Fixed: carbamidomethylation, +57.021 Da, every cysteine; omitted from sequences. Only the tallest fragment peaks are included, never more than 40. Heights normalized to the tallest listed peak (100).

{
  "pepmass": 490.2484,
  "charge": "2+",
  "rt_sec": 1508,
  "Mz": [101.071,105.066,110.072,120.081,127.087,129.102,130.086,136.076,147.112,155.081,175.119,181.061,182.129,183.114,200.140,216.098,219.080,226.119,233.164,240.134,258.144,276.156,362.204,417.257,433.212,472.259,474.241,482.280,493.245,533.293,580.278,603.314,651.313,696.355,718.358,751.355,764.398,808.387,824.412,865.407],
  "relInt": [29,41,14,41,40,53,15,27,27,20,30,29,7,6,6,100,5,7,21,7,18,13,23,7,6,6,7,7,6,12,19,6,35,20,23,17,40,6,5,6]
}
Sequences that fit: {"SQIASMSQK": 0.99}
Chemical formula: C39H70N12O15S; Calculated mass: 978.4804 Da; Precursor error: +1.9 ppm; Matched intensity: 45%; Organism: Homo sapiens; Observed mass: 978.482 Da; Order not shown by the fragments: S1-Q2, S7-Q8
Peak identities: 147.112 y1; 362.204 y3; 493.245 y4; 580.278 y5; 651.313 y6; 764.398 y7; 216.098 b2; 129.102 y1-H2O; 130.086 y1-NH3; 258.144 y2-NH3; 101.071 imm Q

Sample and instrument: The sample under study is from Homo sapiens. The sample: run type: fraction series; material: kidney cortex biopsy, pooled; fraction: gel slice 13. The digestion used trypsin. Mass spectrometer used: Q Exactive HF.